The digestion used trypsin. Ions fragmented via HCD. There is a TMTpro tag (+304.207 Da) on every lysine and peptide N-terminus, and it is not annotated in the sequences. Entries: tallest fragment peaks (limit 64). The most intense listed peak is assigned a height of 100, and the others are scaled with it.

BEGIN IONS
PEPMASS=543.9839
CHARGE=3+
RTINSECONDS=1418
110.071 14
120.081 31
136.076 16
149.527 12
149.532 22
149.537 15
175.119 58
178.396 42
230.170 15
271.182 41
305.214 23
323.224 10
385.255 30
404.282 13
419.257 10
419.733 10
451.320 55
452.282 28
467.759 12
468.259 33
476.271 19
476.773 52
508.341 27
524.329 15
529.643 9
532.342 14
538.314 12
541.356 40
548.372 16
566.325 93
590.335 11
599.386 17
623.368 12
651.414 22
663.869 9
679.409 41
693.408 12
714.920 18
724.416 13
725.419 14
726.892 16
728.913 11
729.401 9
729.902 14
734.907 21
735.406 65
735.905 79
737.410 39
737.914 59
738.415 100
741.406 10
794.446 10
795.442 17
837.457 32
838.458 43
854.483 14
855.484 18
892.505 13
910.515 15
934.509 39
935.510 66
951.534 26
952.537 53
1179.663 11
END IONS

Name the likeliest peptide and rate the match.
{"FNLPPTDRPIR": 0.99}

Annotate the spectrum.
F immonium (120.081), y1+ (175.119), y4++ (271.182), intact tag (305.214), y3+ (385.255), b1+ (452.282), y8-NH3++ (467.759), y8++ (476.271), y4-NH3+ (524.329), y4+ (541.356), b2+ (566.325), a3+ (651.414), b3+ (679.409), y7-NH3+ (837.457), y7+ (854.483), y8-NH3+ (934.509), y8+ (951.534)

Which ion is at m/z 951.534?
Assignment for m/z 951.534: y8+, i.e. the last 8 residues (PPTDRPIR), charge 1+.

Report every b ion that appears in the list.
b1, b2 and b3.

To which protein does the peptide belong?
Choline-phosphate cytidylyltransferase (PCT1, P13259), residues 95 to 105.

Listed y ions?
y1, y3, y4, y7 and y8.